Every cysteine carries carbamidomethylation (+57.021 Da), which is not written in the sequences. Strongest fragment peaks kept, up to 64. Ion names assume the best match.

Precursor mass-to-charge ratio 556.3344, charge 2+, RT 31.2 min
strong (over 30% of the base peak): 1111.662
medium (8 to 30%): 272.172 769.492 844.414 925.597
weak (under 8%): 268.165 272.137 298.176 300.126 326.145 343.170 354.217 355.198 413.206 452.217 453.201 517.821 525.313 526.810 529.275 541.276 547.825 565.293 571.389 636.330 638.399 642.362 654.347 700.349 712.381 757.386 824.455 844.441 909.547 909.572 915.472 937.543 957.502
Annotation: 326.145 b3-NH3+; 343.170 b3+; 541.276 b5+; 547.825 p-NH3++; 571.389 y5+; 654.347 b6+; 769.492 y7+; 824.455 b8+; 909.547 a9+; 925.597 y8+; 937.543 b9+
Proposed peptide: ADRPTLGLLR (confidence 99%)
PTMs: none | Formula: C48H86N16O14 | Error: +3.0 ppm | Explained intensity: 18% | Backbone bonds with an ion: 6 of 9 | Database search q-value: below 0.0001 | Neutral mass: 1110.654 Da | Residues whose order the peaks leave open: A1-D2, P4-T5, G7-L8

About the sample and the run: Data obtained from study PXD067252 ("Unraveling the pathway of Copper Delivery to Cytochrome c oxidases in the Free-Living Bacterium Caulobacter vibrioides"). Sample from Caulobacter vibrioides NA1000. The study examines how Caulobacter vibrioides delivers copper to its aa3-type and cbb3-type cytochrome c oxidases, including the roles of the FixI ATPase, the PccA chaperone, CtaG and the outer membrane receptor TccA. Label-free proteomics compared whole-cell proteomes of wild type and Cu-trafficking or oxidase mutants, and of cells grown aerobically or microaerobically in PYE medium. Conditions of this sample: strain: NA1000; material: whole cells. Digestion enzyme: trypsin. Source instrument: timsTOF Pro.